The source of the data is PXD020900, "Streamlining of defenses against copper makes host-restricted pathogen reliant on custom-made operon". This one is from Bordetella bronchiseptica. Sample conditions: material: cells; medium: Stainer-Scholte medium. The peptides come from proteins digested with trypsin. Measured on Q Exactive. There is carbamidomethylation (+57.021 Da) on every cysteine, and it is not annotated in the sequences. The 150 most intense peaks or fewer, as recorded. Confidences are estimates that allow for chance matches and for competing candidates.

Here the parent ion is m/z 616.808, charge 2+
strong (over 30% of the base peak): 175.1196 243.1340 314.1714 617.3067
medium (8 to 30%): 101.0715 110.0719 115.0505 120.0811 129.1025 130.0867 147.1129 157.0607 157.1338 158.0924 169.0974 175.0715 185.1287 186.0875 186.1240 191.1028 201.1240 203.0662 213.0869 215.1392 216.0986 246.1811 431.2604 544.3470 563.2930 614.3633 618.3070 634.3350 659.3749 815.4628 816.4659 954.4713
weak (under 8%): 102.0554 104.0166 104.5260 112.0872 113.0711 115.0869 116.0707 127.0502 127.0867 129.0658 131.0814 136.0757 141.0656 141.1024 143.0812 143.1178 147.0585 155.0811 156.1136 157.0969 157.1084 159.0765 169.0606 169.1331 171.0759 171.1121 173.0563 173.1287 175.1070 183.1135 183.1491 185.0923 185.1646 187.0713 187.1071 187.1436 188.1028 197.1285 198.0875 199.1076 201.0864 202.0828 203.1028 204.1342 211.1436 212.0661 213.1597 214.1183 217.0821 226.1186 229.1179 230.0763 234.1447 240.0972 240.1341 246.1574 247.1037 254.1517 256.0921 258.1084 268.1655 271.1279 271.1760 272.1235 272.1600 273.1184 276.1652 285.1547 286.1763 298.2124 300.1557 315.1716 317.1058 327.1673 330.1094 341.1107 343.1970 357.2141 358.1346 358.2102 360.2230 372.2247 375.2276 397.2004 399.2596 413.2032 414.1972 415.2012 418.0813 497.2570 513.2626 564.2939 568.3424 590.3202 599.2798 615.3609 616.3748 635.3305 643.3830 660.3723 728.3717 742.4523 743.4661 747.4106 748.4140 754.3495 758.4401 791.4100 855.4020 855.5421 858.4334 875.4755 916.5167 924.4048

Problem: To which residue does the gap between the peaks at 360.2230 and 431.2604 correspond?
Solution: A gap of 71.0374 fits alanine (A), residue mass 71.0371.

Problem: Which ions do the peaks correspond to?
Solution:
147.11: y1 +K
246.18: y2 +V
360.22: y3 +N
431.26: y4 +A
544.35: y5 +I
659.37: y6 +D
758.44: y7 +V
815.46: y8 +G
916.52: y9 +T
203.07: b2 +SD
317.11: b3 +N
129.10: y1-H2O
130.09: y1-NH3
343.20: y3-NH3
175.07: a2
660.37: y6 13C
816.47: y8 13C

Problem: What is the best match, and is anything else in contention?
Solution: SDNTGVDIANVK [very high]

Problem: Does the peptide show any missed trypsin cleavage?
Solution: None present.

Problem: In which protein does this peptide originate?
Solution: Electron transfer flavoprotein subunit beta (etfB_2, A0ABR4R7J6), residues 21 to 32.